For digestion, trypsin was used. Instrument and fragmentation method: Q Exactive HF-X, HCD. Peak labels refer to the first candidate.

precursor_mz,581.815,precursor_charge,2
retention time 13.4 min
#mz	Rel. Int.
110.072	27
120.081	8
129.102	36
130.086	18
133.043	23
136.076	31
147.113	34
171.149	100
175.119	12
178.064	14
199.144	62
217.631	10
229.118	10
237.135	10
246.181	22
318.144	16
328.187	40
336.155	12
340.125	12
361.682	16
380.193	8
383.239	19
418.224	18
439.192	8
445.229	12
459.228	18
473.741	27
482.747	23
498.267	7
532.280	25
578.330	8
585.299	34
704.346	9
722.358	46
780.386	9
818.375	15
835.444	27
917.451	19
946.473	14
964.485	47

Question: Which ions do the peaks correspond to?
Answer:
147.113	y1 +K
246.181	y2 +V
383.239	y3 +H
498.267	y4 +D
585.299	y5 +S
722.358	y6 +H
361.682	y6^2+
835.444	y7 +L
418.224	y7^2+
964.485	y8 +E
482.747	y8^2+
532.280	y9^2+ +V
199.144	b2 +VV
328.187	b3 +E
578.330	b5 +LH
780.386	b7 +SD
917.451	b8 +H
459.228	b8^2+
129.102	y1-H2O
130.086	y1-NH3
704.346	y6-H2O
946.473	y8-H2O
473.741	y8-H2O^2+
171.149	a2
229.118	VE internal
237.135	HV internal
340.125	HSD internal
380.193	ELH internal
439.192	SDHV internal
110.072	immonium H

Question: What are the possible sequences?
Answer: VVELHSDHVK [firm]

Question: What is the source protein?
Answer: Pyruvate decarboxylase (A0A0F7STI9), residues 646 to 655; the same sequence is also encoded elsewhere (other genes: 1).